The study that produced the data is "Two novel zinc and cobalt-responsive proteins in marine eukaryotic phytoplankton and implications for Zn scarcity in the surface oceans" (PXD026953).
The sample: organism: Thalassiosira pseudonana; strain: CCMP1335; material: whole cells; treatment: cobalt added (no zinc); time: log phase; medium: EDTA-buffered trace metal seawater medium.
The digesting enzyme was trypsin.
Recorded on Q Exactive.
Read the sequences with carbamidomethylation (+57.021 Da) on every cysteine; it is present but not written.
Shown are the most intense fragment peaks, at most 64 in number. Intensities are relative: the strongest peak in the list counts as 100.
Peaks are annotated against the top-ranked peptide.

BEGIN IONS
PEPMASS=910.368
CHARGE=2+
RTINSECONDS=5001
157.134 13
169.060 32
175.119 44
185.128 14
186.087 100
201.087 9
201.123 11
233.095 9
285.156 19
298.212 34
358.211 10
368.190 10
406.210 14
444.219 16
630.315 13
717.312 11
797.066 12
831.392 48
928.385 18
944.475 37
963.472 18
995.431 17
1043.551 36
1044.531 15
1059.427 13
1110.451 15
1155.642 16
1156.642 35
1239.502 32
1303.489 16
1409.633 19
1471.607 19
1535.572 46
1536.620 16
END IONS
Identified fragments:
- b2-NH3, 169.060
- y1, 175.119
- b2, 186.087
- b3, 285.156
- b4-H2O, 368.190
- y4-CH4SO, 444.219
- y7-CH4SO, 717.312
- y8, 928.385
- y9-CH4SO, 995.431
- y9, 1059.427
- y10-CH4SO, 1110.451
- y11-CH4SO, 1239.502
- y11, 1303.489
- y13, 1535.572
Proposed peptides:
  GQVTMEDMFTGDM(+15.99)ADR (0.85)
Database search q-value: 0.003
Neutral mass: 1818.721 Da